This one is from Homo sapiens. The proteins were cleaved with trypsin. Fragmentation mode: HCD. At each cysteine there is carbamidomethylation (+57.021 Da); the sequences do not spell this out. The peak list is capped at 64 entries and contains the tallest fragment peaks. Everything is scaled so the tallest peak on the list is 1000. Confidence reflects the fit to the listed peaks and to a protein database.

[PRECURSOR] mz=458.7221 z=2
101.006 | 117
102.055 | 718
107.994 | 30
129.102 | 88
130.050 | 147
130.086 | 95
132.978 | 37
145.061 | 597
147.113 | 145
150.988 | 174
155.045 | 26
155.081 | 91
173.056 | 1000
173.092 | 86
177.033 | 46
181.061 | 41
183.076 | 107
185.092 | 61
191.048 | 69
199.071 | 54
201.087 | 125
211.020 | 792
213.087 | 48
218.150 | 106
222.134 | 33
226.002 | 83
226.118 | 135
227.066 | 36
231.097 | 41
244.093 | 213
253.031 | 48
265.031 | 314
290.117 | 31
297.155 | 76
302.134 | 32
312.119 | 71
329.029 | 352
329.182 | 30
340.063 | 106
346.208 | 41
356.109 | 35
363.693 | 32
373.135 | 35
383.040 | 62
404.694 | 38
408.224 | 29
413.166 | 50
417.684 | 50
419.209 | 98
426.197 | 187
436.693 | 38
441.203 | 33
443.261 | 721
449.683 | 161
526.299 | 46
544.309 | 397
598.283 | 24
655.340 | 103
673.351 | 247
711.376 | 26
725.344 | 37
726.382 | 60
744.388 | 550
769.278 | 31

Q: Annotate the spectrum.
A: 102.055 (immonium E) | 129.102 (y1-H2O) | 130.086 (y1-NH3) | 145.061 (a1) | 147.113 (y1) | 173.056 (b1) | 173.092 (AE-CO internal) | 183.076 (AE-H2O internal) | 201.087 (AE internal) | 213.087 (ET-H2O internal) | 218.150 (y2) | 222.134 (y4++) | 226.118 (PQ internal) | 231.097 (ET internal) | 244.093 (b2) | 297.155 (PQA internal) | 302.134 (AET internal) | 329.182 (y3-NH3) | 346.208 (y3) | 363.693 (y7-H2O++) | 373.135 (b3) | 443.261 (y4) | 526.299 (y5-H2O) | 544.309 (y5) | 655.340 (y6-H2O) | 673.351 (y6) | 726.382 (y7-H2O) | 744.388 (y7)

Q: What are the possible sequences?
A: (carb)-EAETPQAK
Certainty: near certain, 99%

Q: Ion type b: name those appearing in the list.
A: b1, b2 and b3.

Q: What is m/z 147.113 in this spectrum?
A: For m/z 147.113, the assignment is y1: the last residue (K), charge 1+.

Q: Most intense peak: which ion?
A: The peak at m/z 173.056 is b1: the first residue (E), charge 1+.

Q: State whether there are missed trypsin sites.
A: It has none.